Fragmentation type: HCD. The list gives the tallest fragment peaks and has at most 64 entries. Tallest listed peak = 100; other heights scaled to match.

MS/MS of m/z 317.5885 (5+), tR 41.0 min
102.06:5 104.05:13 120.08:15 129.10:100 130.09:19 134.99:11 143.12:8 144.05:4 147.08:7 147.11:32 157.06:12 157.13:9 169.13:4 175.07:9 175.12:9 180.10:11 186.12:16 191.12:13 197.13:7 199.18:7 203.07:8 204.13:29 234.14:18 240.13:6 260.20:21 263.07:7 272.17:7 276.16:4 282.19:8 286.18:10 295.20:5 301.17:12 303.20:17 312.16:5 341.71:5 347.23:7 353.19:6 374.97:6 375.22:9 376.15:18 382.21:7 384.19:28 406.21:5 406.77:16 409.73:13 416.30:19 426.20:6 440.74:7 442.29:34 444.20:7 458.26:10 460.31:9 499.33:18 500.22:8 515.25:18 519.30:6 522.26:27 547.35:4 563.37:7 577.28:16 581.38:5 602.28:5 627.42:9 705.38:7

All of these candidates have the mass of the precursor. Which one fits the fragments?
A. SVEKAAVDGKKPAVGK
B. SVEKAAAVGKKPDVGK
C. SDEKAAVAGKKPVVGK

C, sequence SDEKAAVAGKKPVVGK.

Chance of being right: 99%
Assignments:
102.06,imm. E
129.10,y1-H2O
130.09,y1-NH3
147.11,y1
175.07,a2
186.12,y2-H2O
203.07,b2
204.13,y2
286.18,y3-NH3
295.20,y9^3
303.20,y3
406.77,y8^2
442.29,y9^2
499.33,y5
602.28,b6
627.42,y6